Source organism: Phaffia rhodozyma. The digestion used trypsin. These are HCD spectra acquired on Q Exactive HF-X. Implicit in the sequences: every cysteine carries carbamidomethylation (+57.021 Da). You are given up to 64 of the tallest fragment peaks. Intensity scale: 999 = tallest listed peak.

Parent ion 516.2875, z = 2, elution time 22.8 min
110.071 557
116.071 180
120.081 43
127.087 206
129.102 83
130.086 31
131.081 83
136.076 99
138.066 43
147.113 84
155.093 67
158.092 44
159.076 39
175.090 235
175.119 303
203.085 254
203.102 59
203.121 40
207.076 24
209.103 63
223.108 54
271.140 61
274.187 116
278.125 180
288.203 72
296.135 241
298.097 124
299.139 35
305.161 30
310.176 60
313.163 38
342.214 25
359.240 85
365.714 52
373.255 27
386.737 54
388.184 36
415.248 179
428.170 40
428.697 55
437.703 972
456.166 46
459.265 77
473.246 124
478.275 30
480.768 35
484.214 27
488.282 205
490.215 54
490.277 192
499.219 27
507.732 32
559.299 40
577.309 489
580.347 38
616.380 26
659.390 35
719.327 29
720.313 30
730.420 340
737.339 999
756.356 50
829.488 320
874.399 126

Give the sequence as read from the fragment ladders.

Precursor m/z 516.2875 at 2+ works out to 1030.560 Da neutral mass.

y series | from C-terminus | start H2O + H+ (19.018):
y1 175.119: +156.101 = R
y2 288.203: +113.084 = L/I
y3 359.240: +71.037 = A
y4 488.282: +129.042 = E
y? 730.420: +242.138 = a gap that fits E + L/I, or K + N (order open)
y? 829.488: +99.068 = V
From the last y ion to the intact peptide (MH+): 202.08 = a gap that fits A + M, or T + T (order open)

The steps fix {202.08}V{242.138}EALR, where a mass stands for residues that they leave open. L stands for leucine or isoleucine, which have the same mass.

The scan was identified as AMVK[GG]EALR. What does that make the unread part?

202.08: AM, 202.078 by calculation
242.138: K[GG], 242.138 by calculation
Calculated mass 1030.559 Da; observed 1030.560 Da.

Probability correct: 99%
Fragment matches: 175.119 y1 | 288.203 y2 | 359.240 y3 | 488.282 y4 | 730.420 y5 | 365.714 y5^2+ | 829.488 y6 | 415.248 y6^2+ | 480.768 y7^2+ | 203.085 b2 | 158.092 y1-17 | 342.214 y3-17 | 175.090 a2